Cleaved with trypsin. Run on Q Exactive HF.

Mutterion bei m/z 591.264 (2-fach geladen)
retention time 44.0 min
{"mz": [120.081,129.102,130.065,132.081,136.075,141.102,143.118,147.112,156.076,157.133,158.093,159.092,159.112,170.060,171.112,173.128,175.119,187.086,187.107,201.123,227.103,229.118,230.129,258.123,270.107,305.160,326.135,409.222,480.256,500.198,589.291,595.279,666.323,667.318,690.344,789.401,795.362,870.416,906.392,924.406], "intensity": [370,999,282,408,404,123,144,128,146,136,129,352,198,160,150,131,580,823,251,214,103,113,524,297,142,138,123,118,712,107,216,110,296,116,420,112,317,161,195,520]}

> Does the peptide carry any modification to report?
Nope.

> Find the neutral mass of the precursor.
That works out to 1180.513 Da: (m/z − 1.00728) × 2.

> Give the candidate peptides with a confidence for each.
1. AWEEADASFR (0.99)

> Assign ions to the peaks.
  120.081 immonium F
  158.093 y1-17
  159.092 immonium W
  175.119 y1
  230.129 a2
  258.123 b2
  305.160 y2-17
  409.222 y3
  480.256 y4
  595.279 y5
  666.323 y6
  795.362 y7
  906.392 y8-18
  924.406 y8

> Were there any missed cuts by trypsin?
Missed sites: 0.

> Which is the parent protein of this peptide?
MICOS complex subunit MIC10 (AnigIFM63604_001960, A0A254TRY0, Aspergillus niger), residues 73 to 82 (not unique: other genes encoding it, 2).

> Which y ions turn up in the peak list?
y1, y3, y4, y5, y6, y7 and y8.

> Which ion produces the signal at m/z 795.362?
For m/z 795.362, the assignment is y7: the last 7 residues (EADASFR), charge 1+.